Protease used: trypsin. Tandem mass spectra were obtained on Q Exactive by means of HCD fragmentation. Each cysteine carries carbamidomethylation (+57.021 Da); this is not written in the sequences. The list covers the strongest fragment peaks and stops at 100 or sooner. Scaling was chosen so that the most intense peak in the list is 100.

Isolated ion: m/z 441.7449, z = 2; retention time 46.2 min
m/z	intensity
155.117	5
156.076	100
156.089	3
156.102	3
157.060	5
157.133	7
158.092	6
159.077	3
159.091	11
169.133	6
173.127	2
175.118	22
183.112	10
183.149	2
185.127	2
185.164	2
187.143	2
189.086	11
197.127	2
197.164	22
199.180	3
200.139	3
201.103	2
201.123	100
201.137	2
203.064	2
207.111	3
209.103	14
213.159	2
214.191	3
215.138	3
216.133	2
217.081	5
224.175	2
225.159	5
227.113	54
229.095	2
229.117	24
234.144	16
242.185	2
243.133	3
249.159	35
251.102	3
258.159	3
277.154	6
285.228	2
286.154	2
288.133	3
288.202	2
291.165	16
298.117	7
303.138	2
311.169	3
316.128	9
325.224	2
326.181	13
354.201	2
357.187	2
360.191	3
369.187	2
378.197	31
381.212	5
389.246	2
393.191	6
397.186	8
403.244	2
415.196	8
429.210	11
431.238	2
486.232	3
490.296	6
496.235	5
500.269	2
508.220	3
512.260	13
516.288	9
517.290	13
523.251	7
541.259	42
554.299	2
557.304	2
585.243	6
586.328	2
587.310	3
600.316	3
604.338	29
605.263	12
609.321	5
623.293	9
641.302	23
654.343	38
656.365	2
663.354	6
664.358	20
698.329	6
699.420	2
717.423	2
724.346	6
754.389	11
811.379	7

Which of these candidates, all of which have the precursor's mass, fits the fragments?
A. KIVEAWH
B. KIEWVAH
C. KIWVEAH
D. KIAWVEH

Choice B, KIEWVAH. b and y ion matches: 4 for A, 8 for B, 6 for C and 4 for D.

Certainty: confident, 99%
Annotated peaks: 156.076 y1, 159.091 imm. W, 209.103 y2-H2O, 214.191 a2, 224.175 b2-H2O, 225.159 b2-NH3, 227.113 y2, 242.185 b2, 326.181 y3, 354.201 b3-NH3, 397.186 internal EWV-H2O, 415.196 internal EWV, 429.210 internal IEW, 486.232 internal EWVA, 512.260 y4, 557.304 b4, 623.293 y5-H2O, 641.302 y5, 754.389 y6